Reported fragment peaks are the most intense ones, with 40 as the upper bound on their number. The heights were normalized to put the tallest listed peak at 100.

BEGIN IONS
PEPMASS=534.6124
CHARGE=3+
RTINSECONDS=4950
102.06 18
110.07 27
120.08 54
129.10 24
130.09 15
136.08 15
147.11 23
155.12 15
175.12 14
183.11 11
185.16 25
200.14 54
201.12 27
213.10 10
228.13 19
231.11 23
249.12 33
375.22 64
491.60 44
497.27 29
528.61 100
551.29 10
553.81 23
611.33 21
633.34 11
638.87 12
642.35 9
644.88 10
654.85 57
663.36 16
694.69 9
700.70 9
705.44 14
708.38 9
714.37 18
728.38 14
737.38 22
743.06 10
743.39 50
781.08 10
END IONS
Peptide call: EFSDIFRRAFASR
Confidence: probable
Calculated mass: 1600.8110 Da
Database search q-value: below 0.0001
Source protein: Vesicle-fusing ATPase (Nsf, P46460)
Residues: 226-238
Neutral mass: 1600.815 Da
Order not shown by the fragments: S3-R8, A9-S12
Fragment ions:
  528.61 parent-H2O+++
  654.85 y11-NH3++
  120.08 immonium F
  491.60 y12+++
  249.12 a2
  497.27 y8-NH3++
  553.81 y9-NH3++
  611.33 y10-NH3++
  102.06 a1
  663.36 y11++
  175.12 y1
  728.38 y12-NH3++
  551.29 y5

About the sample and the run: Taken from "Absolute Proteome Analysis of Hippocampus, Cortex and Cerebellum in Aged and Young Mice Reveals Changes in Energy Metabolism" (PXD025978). Biological source: Mus musculus. The sample: strain: C57BL/10J; extract: SDS lysate, MED FASP LysC and trypsin digest. enzyme=trypsin. Fragmentation was carried out by HCD, with Q Exactive HF as the instrument.